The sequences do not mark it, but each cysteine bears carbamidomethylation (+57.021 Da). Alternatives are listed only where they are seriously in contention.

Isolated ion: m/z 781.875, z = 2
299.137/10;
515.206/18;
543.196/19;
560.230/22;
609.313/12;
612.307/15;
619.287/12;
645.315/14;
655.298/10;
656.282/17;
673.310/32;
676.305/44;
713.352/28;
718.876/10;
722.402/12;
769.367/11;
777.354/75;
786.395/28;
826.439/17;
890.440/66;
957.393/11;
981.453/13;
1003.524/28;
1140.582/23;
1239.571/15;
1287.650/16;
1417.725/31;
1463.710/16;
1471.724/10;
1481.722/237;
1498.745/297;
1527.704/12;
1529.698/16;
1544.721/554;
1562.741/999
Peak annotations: y6 619.29; y7 676.31; y8 777.35; y9 890.44; y10 1003.52; y11 1140.58; y12 1287.65; b4 560.23; b5 673.31; b6 786.40; y7-64 612.31; y8-64 713.35; y9-64 826.44; b4-17 543.20; b5-64 609.31; b5-18 655.30; b5-17 656.28; b6-64 722.40; b6-17 769.37; a5 645.32; prec 1562.74
Interpretation: QM[+15.9949]FHIITGPNM[+15.9949]GGK (confidence 0.90)
Intensity explained: 55%
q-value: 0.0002
Observed mass: 1561.735 Da
Residues the ladder does not order: Q1-M2, P9-K14

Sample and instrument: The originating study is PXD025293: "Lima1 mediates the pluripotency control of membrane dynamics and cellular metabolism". The sample analysed here came from Mus musculus. Sample details: treatment: proximity-dependent biotinylation of Lima1 interactors; extract: anti-biotin antibody enrichment of biotinylated peptides. The peptides result from digestion with trypsin. These spectra were measured on timsTOF Pro. Note that fragments of known charge are reported as if singly charged.